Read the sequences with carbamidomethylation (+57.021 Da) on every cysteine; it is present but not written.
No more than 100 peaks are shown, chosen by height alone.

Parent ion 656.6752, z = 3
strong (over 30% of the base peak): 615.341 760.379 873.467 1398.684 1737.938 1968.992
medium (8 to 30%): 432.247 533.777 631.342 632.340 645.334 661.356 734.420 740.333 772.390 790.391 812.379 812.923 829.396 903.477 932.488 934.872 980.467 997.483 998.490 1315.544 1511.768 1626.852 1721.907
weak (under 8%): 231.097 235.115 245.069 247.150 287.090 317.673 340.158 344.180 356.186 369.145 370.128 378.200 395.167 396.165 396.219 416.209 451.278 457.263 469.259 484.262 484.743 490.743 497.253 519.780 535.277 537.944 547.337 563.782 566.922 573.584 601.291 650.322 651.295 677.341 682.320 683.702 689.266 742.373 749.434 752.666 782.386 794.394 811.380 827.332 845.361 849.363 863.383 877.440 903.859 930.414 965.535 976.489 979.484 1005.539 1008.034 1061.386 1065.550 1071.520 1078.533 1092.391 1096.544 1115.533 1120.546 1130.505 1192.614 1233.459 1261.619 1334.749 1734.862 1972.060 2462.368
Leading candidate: TEILLHQETIEDIQGTK
Probability: 99%
Formula: C85H142N22O31 | Theoretical neutral mass: 1967.0211 Da | Error: -8.8 ppm | Bonds covered: 8 of 16 | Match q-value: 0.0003 | Neutral mass: 1967.004 Da | Order not fixed by the main ion series: T1-E2, Q7-T9, D12-K17
Ion assignments: {"661.356": "y6", "790.391": "y7", "903.477": "y8", "1261.619": "y11", "1398.684": "y12", "1511.768": "y13", "812.923": "y14(2+)", "1737.938": "y15", "231.097": "b2", "344.180": "b3", "457.263": "b4", "1065.550": "b9", "416.209": "y4-17", "772.390": "y7-18", "645.334": "b11-18(2+)", "395.167": "internal-HQE"}

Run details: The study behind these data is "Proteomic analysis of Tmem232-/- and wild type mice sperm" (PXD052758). Species of origin: Mus musculus. Sample conditions: material: sperm from caudal epididymis; time: 8 weeks old; multiplexed genotypes: Tmem232 knockout and wild type. The protease here was trypsin. Instrument of acquisition: timsTOF Pro. Charge deconvolution was applied to those fragments whose charge was readable.